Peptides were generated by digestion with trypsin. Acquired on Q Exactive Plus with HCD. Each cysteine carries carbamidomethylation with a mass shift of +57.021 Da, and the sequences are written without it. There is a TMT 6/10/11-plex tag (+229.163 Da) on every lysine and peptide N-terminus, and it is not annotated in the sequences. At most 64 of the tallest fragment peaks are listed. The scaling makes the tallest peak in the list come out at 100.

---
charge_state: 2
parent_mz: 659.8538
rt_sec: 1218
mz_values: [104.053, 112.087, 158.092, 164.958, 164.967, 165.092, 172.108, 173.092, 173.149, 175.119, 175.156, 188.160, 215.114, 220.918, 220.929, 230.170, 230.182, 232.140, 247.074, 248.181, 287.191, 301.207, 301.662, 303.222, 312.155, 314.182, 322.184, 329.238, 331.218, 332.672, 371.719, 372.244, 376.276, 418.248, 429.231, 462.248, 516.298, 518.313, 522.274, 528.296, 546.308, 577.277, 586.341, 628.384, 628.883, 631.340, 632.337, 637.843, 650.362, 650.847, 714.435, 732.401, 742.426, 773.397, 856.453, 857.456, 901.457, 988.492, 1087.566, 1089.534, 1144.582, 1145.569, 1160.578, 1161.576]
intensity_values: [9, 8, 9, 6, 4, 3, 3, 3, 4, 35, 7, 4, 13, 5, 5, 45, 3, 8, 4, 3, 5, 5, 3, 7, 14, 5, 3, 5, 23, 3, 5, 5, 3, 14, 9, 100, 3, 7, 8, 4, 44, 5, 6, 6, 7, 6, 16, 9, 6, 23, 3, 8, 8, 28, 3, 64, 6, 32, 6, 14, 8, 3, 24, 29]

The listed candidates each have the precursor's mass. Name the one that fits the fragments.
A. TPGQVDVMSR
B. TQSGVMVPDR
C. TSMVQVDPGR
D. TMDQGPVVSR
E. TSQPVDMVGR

Answer: E, TSQPVDMVGR. Matched b and y ions per candidate: 4 for A, 6 for B, 8 for C, 9 for D and 14 for E.

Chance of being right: 99%
Annotated peaks:
175.119,y1
232.140,y2
462.248,y4
577.277,y5
773.397,y7
901.457,y8
331.218,b1
418.248,b2
546.308,b3
742.426,b5
857.456,b6
988.492,b7
1087.566,b8
1144.582,b9
158.092,y1-NH3
215.114,y2-NH3
314.182,y3-NH3
528.296,b3-H2O
303.222,a1
518.313,a3
714.435,a5
650.847,parent-H2O++
247.074,int. DM
312.155,int. PVD
104.053,imm. M
112.087,imm. R-NH3
230.170,intact tag